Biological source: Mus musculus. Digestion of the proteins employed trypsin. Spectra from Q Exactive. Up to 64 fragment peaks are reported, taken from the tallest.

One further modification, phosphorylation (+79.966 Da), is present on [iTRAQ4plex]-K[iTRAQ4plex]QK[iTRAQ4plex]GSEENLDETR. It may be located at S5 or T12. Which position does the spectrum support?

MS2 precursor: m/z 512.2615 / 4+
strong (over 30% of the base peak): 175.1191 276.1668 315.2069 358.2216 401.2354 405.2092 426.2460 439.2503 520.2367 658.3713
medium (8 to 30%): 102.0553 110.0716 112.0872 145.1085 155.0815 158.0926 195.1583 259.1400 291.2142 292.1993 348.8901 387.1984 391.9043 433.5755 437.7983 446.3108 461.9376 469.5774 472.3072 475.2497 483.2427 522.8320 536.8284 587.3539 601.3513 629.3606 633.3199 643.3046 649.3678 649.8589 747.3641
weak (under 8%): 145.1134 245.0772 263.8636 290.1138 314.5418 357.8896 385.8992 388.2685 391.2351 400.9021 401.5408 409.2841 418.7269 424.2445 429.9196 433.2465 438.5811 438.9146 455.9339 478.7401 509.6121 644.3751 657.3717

Take y2 at 276.1668, y3 at 405.2092 and y4 at 520.2367: this evidence fits S5 and not T12. The modification resides on S5; written in full, [iTRAQ4plex]-K[iTRAQ4plex]QK[iTRAQ4plex]GS[Phospho]EENLDETR.

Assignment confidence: almost certain, 99%
Peak annotations:
ion	m/z
y1 +R	175.1191
y2 +T	276.1668
y3 +E	405.2092
y4 +D	520.2367
y5 +L	633.3199
y6 +N	747.3641
b3++ +[iTRAQ4plex]-K[iTRAQ4plex]QK[iTRAQ4plex]	409.2841
b4++ +G	437.7983
b4+++	292.1993
y1-NH3	158.0926
y2-NH3	259.1400
y3-H2O	387.1984
b5-H3PO4++	472.3072
b6-H3PO4++	536.8284
b7-H3PO4++	601.3513
b8-H3PO4++	658.3713
int. DE	245.0772
E immonium	102.0553
R-NH3 immonium	112.0872
tag ion	145.1085